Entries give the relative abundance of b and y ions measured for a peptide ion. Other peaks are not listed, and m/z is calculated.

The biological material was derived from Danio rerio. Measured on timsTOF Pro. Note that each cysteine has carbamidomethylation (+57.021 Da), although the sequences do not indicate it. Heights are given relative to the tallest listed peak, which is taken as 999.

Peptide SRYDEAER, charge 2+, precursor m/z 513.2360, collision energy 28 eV
304.162 / 444 "y2"
375.199 / 278 "y3"
504.241 / 999 "y4"
522.231 / 721 "b4"
619.268 / 486 "y5"
651.273 / 319 "b5"
722.310 / 736 "b6"
782.332 / 721 "y6"
851.353 / 375 "b7"

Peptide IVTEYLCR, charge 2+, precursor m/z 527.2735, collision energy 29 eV
213.160 / 129 "b2"
314.207 / 148 "b3"
335.150 / 304 "y2"
443.250 / 137 "b4"
448.234 / 183 "y3"
611.297 / 999 "y4"
740.340 / 484 "y5"
841.387 / 671 "y6"
940.456 / 172 "y7"

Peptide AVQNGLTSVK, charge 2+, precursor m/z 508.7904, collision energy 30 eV
299.171 / 241 "b3"
333.213 / 964 "y3"
434.261 / 999 "y4"
547.345 / 465 "y5"
604.366 / 362 "y6"
718.409 / 431 "y7"
846.468 / 637 "y8"

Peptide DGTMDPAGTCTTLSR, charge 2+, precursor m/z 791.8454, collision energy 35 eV
262.151 / 187 "y2"
274.103 / 489 "b3"
375.235 / 410 "y3"
405.144 / 230 "b4"
476.283 / 338 "y4"
520.171 / 999 "b5"
577.330 / 446 "y5"
617.224 / 309 "b6"
688.261 / 402 "b7"
737.361 / 331 "y6"
745.282 / 144 "b8"
838.409 / 826 "y7"
846.330 / 223 "b9"
895.430 / 525 "y8"
966.467 / 503 "y9"
1006.360 / 180 "b10"
1063.520 / 805 "y10"
1178.547 / 151 "y11"
1309.588 / 65 "y12"
1321.540 / 65 "b13"
1408.572 / 216 "b14"

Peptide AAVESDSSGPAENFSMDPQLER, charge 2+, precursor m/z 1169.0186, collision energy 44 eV
304.162 / 225 "y2"
371.193 / 651 "b4"
417.246 / 202 "y3"
458.225 / 382 "b5"
545.304 / 449 "y4"
573.251 / 797 "b6"
642.357 / 999 "y5"
660.284 / 236 "b7"
747.316 / 292 "b8"
757.384 / 471 "y6"
804.337 / 112 "b9"
888.424 / 101 "y7"
901.390 / 236 "b10"
972.427 / 370 "b11"
975.456 / 270 "y8"
1101.469 / 303 "b12"
1236.568 / 460 "y10"
1362.581 / 123 "b14"
1533.700 / 101 "y13"
1695.680 / 236 "b17"

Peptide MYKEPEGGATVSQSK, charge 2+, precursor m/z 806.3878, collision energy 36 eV
295.111 / 300 "b2"
423.206 / 936 "b3"
449.235 / 590 "y4"
548.304 / 245 "y5"
552.249 / 999 "b4"
649.301 / 100 "b5"
649.352 / 82 "y6"
720.389 / 91 "y7"
777.410 / 227 "y8"
778.344 / 127 "b6"
834.432 / 182 "y9"
835.365 / 100 "b7"
963.424 / 736 "b9"
963.474 / 218 "y10"
1060.527 / 799 "y11"
1064.472 / 91 "b10"
1163.540 / 191 "b11"
1189.570 / 100 "y12"

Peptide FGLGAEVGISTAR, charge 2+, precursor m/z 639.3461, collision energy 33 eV
205.097 / 520 "b2"
246.156 / 479 "y2"
318.181 / 697 "b3"
347.204 / 448 "y3"
375.203 / 250 "b4"
434.236 / 614 "y4"
446.240 / 978 "b5"
547.320 / 343 "y5"
575.282 / 999 "b6"
604.341 / 864 "y6"
674.351 / 884 "b7"
703.410 / 531 "y7"
731.372 / 239 "b8"
832.452 / 937 "y8"
844.456 / 458 "b9"
903.489 / 364 "y9"
931.488 / 229 "b10"
960.511 / 406 "y10"
1073.595 / 395 "y11"
1103.573 / 114 "b12"
1130.616 / 437 "y12"

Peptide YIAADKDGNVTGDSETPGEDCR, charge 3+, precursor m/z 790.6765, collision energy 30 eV
277.155 / 477 "b2"
335.150 / 233 "y2"
348.192 / 125 "b3"
367.150 / 284 "y6^2"
417.674 / 409 "y7^2"
419.229 / 62 "b4"
450.177 / 267 "y3"
474.725 / 290 "b9^2"
525.711 / 465 "y9^2"
534.256 / 216 "b5"
574.783 / 380 "b11^2"
579.219 / 62 "y4"
603.293 / 221 "b12^2"
611.736 / 187 "y11^2"
636.241 / 187 "y5"
660.807 / 261 "b13^2"
662.260 / 437 "y12^2"
662.351 / 68 "b6"
704.323 / 295 "b14^2"
711.794 / 68 "y13^2"
733.293 / 999 "y6"
768.844 / 267 "b15^2"
777.378 / 148 "b7"
819.368 / 426 "b16^2"
834.341 / 630 "y7"
834.399 / 57 "b8"
948.442 / 284 "b9"
960.927 / 119 "b19^2"
963.384 / 125 "y8"
976.400 / 312 "y18^2"
1011.919 / 233 "y19^2"
1047.438 / 397 "y20^2"
1047.510 / 51 "b10"
1103.979 / 170 "y21^2"
1165.443 / 187 "y10"
1222.464 / 62 "y11"
1320.607 / 62 "b13"
1323.512 / 51 "y12"

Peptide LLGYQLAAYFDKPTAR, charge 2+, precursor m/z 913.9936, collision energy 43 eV
227.175 / 80 "b2"
246.156 / 54 "y2"
284.197 / 466 "b3"
347.204 / 49 "y3"
444.257 / 677 "y4"
447.260 / 149 "b4"
572.352 / 687 "y5"
575.319 / 552 "b5"
687.378 / 147 "y6"
688.403 / 279 "b6"
759.440 / 87 "b7"
830.477 / 77 "b8"
834.447 / 465 "y7"
993.540 / 36 "b9"
997.510 / 353 "y8"
1068.547 / 999 "y9"
1139.584 / 134 "y10"
1140.609 / 605 "b10"
1252.668 / 174 "y11"
1255.636 / 54 "b11"
1380.727 / 63 "y12"
1383.731 / 11 "b12"
1480.783 / 20 "b13"
1543.790 / 33 "y13"
1600.812 / 67 "y14"

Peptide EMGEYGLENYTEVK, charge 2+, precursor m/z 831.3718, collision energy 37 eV
246.181 / 613 "y2"
261.090 / 280 "b2"
318.112 / 440 "b3"
375.224 / 186 "y3"
447.154 / 679 "b4"
476.271 / 613 "y4"
610.218 / 306 "b5"
639.335 / 306 "y5"
667.239 / 519 "b6"
753.378 / 613 "y6"
780.323 / 120 "b7"
882.420 / 786 "y7"
909.366 / 146 "b8"
995.504 / 373 "y8"
1052.526 / 506 "y9"
1215.589 / 999 "y10"
1401.653 / 493 "y12"

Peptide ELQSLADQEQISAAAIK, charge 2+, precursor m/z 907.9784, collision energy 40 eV
243.134 / 666 "b2"
260.197 / 761 "y2"
331.234 / 983 "y3"
371.193 / 682 "b3"
402.271 / 143 "y4"
458.225 / 174 "b4"
473.308 / 412 "y5"
560.340 / 714 "y6"
571.309 / 856 "b5"
642.346 / 999 "b6"
673.424 / 666 "y7"
757.373 / 174 "b7"
801.483 / 412 "y8"
885.431 / 619 "b8"
930.525 / 444 "y9"
1014.474 / 174 "b9"
1058.584 / 714 "y10"
1142.532 / 174 "b10"
1173.611 / 143 "y11"
1244.648 / 174 "y12"
1357.732 / 159 "y13"

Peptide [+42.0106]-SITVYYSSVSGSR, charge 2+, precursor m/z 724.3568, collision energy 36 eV
243.134 / 280 "b2"
319.172 / 600 "y3"
344.182 / 274 "b3"
406.204 / 410 "y4"
443.250 / 868 "b4"
505.273 / 54 "y5"
592.305 / 226 "y6"
606.313 / 529 "b5"
679.337 / 642 "y7"
769.377 / 113 "b6"
842.400 / 999 "y8"
1005.464 / 773 "y9"
1104.532 / 369 "y10"
1205.580 / 59 "y11"

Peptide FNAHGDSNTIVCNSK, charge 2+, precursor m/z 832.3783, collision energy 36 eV
234.145 / 272 "y2"
348.188 / 530 "y3"
470.215 / 447 "b4"
508.218 / 779 "y4"
527.236 / 272 "b5"
607.287 / 999 "y5"
642.263 / 348 "b6"
720.371 / 98 "y6"
729.295 / 76 "b7"
821.419 / 76 "y7"
843.338 / 348 "b8"
935.461 / 83 "y8"
944.386 / 310 "b9"
1022.494 / 144 "y9"
1057.470 / 257 "b10"
1137.521 / 265 "y10"
1156.538 / 76 "b11"
1194.542 / 204 "y11"
1331.601 / 144 "y12"

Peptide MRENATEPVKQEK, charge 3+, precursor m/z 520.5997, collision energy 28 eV
352.163 / 999 "b6^2"
364.719 / 164 "y6^2"
404.214 / 452 "y3"
429.240 / 465 "y7^2"
479.764 / 342 "y8^2"
531.234 / 561 "b4"
532.309 / 534 "y4"
602.271 / 534 "b5"
631.377 / 903 "y5"
703.319 / 575 "b6"
728.430 / 506 "y6"
832.362 / 287 "b7"